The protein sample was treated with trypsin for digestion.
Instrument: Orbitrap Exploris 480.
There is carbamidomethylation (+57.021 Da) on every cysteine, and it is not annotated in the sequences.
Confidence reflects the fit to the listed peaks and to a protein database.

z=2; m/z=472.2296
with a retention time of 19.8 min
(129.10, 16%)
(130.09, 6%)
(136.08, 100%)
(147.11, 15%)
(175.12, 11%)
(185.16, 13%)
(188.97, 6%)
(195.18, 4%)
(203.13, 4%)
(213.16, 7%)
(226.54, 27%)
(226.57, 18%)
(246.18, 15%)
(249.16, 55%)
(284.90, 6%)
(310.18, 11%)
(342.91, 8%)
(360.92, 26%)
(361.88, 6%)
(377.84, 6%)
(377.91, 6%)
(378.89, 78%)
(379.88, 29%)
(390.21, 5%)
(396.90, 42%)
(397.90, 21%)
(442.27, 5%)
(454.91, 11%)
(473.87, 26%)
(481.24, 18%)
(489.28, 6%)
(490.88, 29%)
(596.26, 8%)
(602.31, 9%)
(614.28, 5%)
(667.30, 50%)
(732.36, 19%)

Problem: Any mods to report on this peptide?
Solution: Modifications to report: none.

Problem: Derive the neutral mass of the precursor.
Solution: The calculation (m/z − 1.00728) × 2 returns 942.445 Da.

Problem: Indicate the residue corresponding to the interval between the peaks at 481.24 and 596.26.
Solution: A gap of 115.02 fits aspartate (D), residue mass 115.03.

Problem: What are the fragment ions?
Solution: 129.10 is y1-18 | 130.09 is y1-17 | 136.08 is imm. Y | 147.11 is y1 | 249.16 is a2 | 310.18 is y2 | 481.24 is y4 | 596.26 is y5 | 667.30 is y6

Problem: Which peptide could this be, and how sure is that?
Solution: YIADGNYK (confidence 0.99)

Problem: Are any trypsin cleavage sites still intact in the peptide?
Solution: Zero.

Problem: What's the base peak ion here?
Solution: Assignment for m/z 136.08: imm. Y, i.e. the immonium ion of tyrosine.

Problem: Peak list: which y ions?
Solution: y1, y2, y4, y5 and y6.